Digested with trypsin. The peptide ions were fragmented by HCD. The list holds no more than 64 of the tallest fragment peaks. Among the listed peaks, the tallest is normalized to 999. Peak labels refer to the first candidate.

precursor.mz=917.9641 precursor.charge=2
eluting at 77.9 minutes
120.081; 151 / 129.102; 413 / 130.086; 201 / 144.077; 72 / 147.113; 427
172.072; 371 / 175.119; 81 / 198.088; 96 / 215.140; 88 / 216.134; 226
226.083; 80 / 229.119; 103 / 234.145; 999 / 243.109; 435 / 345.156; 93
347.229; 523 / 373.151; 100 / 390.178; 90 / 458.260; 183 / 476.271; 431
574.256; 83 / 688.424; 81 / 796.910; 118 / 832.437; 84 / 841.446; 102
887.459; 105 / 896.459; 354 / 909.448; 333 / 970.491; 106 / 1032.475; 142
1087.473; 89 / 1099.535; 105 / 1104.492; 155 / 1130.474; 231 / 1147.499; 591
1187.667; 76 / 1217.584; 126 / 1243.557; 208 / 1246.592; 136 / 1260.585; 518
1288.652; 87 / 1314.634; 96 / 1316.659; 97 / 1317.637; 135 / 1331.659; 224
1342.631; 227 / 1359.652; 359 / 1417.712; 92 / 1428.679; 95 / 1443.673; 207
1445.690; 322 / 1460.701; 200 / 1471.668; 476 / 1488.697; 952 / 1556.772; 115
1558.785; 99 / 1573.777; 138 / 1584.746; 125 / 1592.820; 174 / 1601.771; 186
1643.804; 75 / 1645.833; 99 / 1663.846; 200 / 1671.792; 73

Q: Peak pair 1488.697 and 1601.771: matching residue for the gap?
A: For a gap of 113.074, the match is leucine or isoleucine (L/I), with residue mass 113.084.

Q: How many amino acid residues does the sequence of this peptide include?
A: Peptide length = 15 residues.

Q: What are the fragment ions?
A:
234.145	y2
1488.697	b12
1147.499	b9
347.229	y3
1260.585	b10
1471.668	b12-NH3
243.109	b2
476.271	y4
147.113	y1
129.102	y1-H2O
172.072	b1
1359.652	b11
909.448	precursor-NH3++
1130.474	b9-NH3
1342.631	b11-NH3
216.134	y2-H2O
1331.659	a11
1243.557	b10-NH3
130.086	y1-NH3
1663.846	y14
1460.701	a12
1601.771	b13
458.260	y4-H2O
1592.820	y13
120.081	immonium F
1032.475	b8
1573.777	a13
1584.746	b13-NH3
796.910	y13++
229.119	internal DL
373.151	b3-NH3
1645.833	y14-H2O
390.178	b3
832.437	y14++
574.256	b9++
688.424	y6
226.083	b2-NH3
1187.667	y10
1671.792	b14-NH3
144.077	a1

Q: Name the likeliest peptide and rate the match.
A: [+43.0058]-QAFEELRDDLVELSK - 99%